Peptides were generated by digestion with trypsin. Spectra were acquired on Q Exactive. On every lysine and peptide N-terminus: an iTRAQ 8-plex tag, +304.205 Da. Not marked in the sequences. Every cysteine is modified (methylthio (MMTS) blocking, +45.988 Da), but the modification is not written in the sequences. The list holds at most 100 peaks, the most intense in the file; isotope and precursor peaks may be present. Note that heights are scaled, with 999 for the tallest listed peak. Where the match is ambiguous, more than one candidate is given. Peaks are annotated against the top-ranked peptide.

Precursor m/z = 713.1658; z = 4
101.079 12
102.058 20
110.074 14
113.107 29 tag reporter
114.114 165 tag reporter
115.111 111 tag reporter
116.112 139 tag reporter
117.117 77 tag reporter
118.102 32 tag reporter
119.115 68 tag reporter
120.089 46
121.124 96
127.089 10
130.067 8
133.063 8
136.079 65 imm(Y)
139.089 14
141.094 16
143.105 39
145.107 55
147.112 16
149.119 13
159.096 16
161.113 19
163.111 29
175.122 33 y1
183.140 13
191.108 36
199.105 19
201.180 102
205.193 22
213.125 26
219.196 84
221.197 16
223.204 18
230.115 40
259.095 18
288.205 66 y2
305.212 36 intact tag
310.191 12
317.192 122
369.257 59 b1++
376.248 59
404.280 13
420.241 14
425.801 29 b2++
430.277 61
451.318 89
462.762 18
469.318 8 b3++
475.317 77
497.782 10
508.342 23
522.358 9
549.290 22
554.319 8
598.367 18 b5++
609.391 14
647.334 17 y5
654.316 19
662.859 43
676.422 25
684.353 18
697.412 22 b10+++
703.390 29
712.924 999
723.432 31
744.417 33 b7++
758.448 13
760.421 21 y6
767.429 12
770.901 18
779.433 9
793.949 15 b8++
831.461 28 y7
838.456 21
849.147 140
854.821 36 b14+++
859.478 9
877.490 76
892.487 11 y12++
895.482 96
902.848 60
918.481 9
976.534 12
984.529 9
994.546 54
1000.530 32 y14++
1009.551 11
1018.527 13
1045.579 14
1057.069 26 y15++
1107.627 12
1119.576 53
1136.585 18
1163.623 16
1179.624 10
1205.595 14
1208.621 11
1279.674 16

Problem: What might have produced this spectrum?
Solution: KISEEEYVKAITEEIR
Probability: 99%

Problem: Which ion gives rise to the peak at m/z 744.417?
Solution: m/z 744.417 is b7++: the first 7 residues (KISEEEY), charge 2+.

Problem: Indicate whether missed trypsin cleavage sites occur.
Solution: Number missed: 2, directly after K1 and K9.

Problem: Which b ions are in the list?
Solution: b1, b2, b3, b5, b7, b8, b10 and b14.

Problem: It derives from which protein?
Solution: 5-methyltetrahydropteroyltriglutamate--homocysteine S-methyltransferase (Lalb_Chr22g0358901, A0A6A4NH71, Lupinus albus), residues 457 to 472 (not unique: other genes encoding it, 2).